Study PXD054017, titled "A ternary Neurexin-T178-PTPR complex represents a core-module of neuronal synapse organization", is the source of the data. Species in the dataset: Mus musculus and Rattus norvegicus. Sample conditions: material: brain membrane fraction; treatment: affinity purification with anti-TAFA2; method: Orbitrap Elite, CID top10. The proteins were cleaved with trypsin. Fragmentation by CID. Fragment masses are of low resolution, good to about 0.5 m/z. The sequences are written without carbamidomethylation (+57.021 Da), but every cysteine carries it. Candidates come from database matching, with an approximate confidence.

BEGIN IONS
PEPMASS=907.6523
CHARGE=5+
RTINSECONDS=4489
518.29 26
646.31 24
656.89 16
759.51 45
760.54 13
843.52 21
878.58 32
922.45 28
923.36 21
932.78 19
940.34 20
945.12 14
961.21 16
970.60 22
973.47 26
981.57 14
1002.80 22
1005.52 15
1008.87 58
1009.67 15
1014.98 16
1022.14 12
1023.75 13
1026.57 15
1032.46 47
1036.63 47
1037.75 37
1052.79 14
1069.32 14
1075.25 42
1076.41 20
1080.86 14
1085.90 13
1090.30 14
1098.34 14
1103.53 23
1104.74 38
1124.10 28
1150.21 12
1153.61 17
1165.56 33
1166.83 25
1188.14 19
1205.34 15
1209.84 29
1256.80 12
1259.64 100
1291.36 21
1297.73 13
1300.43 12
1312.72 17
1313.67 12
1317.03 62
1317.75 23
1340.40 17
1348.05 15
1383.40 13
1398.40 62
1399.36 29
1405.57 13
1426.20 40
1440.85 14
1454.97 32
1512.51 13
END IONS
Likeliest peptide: LTIVDAVGFGDQINKDDSYRPIVDYIDAQFENYLQEELK
Posterior probability: 99%
Mods: none; Bonds covered: 17 of 38; From protein: Septin-8 (Septin8, Q8CHH9); Location: 99-137; Protein's organism: Mus musculus; Observed mass: 4533.225 Da; Order not fixed by the main ion series: L1-G10, D11-S18, P21-I22, V23-D24, E36-K39
Explained peaks:
y4 518.29
y5 646.31
y6 759.51
y7 922.45
y8 1036.63
y9 1165.56
y10 1312.72
y10^2 656.89
b10 973.47
b18^2 945.12
b19^2 1026.57
b20^2 1104.74
b22^2 1209.84
b24^2 1317.03
b25^2 1398.40
b25^3 932.78
b26^2 1454.97
b27^2 1512.51
b27^3 1008.87
b28^3 1032.46
b29^3 1075.25
b23^2 or b33^3 1259.64
y37^3 or y11 1440.85
y6 M+1 760.54
y8 M+1 1037.75
y10 M+1 1313.67